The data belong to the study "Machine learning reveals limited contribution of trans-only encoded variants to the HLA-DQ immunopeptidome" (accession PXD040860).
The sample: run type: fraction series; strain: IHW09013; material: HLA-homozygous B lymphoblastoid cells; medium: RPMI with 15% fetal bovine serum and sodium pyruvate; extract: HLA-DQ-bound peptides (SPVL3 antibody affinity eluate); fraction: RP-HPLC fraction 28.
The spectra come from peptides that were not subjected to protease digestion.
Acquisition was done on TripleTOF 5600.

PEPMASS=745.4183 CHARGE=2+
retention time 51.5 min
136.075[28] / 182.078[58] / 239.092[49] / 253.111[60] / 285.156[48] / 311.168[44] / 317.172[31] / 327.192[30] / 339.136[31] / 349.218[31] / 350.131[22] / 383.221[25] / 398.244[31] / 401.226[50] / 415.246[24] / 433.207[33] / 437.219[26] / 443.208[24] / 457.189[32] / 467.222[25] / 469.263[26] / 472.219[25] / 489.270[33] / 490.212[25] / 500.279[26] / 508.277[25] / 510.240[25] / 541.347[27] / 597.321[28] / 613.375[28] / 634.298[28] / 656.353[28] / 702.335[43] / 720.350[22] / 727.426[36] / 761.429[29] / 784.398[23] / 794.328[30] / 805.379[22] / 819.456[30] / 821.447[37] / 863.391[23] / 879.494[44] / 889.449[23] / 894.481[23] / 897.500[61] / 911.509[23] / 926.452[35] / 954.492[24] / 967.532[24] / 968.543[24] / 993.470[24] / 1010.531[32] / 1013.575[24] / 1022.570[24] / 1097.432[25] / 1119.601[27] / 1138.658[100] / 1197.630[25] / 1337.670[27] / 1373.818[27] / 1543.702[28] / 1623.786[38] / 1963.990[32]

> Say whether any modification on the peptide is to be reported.
No modifications to list.

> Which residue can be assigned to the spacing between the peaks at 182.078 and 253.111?
Observed 71.033, residue mass 71.037, matched to alanine (A).

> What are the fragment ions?
immonium Y (136.08) | y1 (182.08) | y2 (253.11) | b3 (285.16) | b4 (398.24) | b5 (469.26) | b8 (784.40) | y8 (821.45) | b9-H2O (879.49) | b9 (897.50) | b12 (1138.66)

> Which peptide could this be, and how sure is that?
1. IGNLALSDLLAGVAY [99%]

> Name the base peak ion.
m/z 1138.658 is assigned as b12, that is, the first 12 residues (IGNLALSDLLAG), charge 1+.

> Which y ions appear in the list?
y1, y2 and y8.

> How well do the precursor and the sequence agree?
Calculated m/z 745.4167 implies an error of +2.2 ppm.